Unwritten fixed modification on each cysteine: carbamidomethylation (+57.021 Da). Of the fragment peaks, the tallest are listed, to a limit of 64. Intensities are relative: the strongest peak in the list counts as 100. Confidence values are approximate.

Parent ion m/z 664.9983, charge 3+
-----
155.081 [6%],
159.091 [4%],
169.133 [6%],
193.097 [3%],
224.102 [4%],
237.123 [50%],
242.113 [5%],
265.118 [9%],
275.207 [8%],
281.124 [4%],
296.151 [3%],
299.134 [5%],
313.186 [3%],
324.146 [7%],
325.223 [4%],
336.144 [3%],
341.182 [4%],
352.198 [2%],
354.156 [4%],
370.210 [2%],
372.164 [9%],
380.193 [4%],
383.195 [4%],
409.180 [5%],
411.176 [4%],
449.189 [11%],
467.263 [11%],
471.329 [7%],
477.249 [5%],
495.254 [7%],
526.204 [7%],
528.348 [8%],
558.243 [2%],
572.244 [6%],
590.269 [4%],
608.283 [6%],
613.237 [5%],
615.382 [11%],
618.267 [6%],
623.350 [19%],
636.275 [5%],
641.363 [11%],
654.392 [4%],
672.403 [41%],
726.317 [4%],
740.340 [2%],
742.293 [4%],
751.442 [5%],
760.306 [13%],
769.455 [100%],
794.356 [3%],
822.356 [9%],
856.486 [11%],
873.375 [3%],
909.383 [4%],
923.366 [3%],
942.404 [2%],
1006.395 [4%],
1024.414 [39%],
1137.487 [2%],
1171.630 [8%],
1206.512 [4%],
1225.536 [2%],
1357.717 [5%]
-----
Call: TYFSHWSDLSPGSGPVKK
Confidence in the match: high, 99%
Mass error: -0.5 ppm
Intensity explained: 75%
Cleavages seen: 12 of 17
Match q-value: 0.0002
Stretches of unproven order: T1-Y2, F3-H5, P15-V16
Explained peaks: int. PG = 155.081, immonium W = 159.091, int. SPG-H2O = 224.102, a2 = 237.123, int. SPG = 242.113, b2 = 265.118, y2 = 275.207, int. HW-CO = 296.151, int. PGSG = 299.134, int. HW = 324.146, int. PVK = 325.223, int. SGPV = 341.182, int. FSH-H2O = 354.156, int. FSH = 372.164, int. SHW = 411.176, y4 = 471.329, int. PGSGPV = 495.254, int. HWSD = 526.204, y5 = 528.348, int. FSHW = 558.243, a5 = 608.283, y6 = 615.382, b5-H2O = 618.267, b5 = 636.275, y7-H2O = 654.392, y7 = 672.403, y8-H2O = 751.442, y8 = 769.455, a6 = 794.356, b6 = 822.356, y9 = 856.486, b7 = 909.383, b8-H2O = 1006.395, b8 = 1024.414, b9 = 1137.487, y12 = 1171.630, b10-H2O = 1206.512, y13 = 1357.717

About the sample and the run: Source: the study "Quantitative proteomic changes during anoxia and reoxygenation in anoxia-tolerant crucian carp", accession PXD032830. Experimental condition: organism: Carassius carassius. Digestion enzyme: trypsin. The instrument used was Q Exactive.